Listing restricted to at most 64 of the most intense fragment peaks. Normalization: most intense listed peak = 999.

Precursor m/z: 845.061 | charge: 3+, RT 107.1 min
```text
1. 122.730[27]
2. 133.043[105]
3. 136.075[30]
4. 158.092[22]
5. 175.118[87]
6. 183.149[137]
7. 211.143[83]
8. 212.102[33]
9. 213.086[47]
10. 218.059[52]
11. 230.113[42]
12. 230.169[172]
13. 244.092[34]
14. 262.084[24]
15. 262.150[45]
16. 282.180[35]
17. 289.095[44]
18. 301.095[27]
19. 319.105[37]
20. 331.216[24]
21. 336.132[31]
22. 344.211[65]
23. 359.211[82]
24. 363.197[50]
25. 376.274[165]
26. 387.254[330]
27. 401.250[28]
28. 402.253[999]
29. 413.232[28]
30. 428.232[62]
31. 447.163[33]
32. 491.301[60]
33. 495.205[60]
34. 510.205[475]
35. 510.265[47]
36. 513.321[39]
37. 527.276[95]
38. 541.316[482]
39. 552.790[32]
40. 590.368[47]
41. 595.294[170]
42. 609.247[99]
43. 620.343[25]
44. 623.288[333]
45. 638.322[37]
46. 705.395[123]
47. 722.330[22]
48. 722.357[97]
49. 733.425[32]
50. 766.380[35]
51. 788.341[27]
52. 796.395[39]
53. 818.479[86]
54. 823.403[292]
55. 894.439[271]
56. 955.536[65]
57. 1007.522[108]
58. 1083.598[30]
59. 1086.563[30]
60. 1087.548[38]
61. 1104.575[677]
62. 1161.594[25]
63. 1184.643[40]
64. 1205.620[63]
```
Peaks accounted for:
175.118 → y1
262.150 → y2
363.197 → y3
510.265 → y4
638.322 → y5
766.380 → y6
823.403 → y7
894.439 → y8
1007.522 → y9
1104.575 → y10
552.790 → y10(2+)
1205.620 → y11
359.211 → b1
510.205 → b2
623.288 → b3
722.357 → b4
158.092 → y1-17
1086.563 → y10-18
1087.548 → y10-17
331.216 → a1
595.294 → a3
183.149 → internal-PL-28
211.143 → internal-PL
212.102 → internal-QT-18
218.059 → internal-GC(cam)
230.113 → internal-QT
262.084 → internal-C(cam)T
282.180 → internal-PLA
289.095 → internal-C(cam)Q
301.095 → internal-C(cam)TG-18
319.105 → internal-C(cam)TG
447.163 → internal-TGC(cam)Q
133.043 → imm C(cam)
230.169 → cleaved tag
Best match: (tmt)-EC(triox)LVC(cam)TGC(cam)QTPLAGQQFTSR
Probability: 90%
Elemental formula: C100[13C]4H170N29[15N]O37S3; Monoisotopic mass: 2532.1610 Da; Explained intensity: 54%; Protein: Four and a half LIM domains protein 3 (FHL3, Q13643); Organism: Homo sapiens

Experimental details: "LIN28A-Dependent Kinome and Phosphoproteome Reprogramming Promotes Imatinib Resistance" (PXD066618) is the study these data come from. The sample was sourced from Homo sapiens. The study compares the proteome and phosphoproteome of the K562 chronic myeloid leukemia cell line with an imatinib-resistant derivative (ImR), cultured with or without imatinib, to find mediators of tyrosine kinase inhibitor resistance. Further TMT plexes compare ImR cells with LIN28A shRNA knockdown against scrambled control, and K562 cells overexpressing LIN28A against empty vector. Each run is a high-pH fraction of one multiplexed TMT-11plex pool, so conditions are mixed within each run. The sample: material: cells; medium: IMDM with GlutaMAX and 10% fetal bovine serum; extract: pSer/pThr phosphopeptides (Ti4+-IMAC). Protein cleavage by trypsin. The mass spectrometer used was Q Exactive Plus, with HCD as the fragmentation method.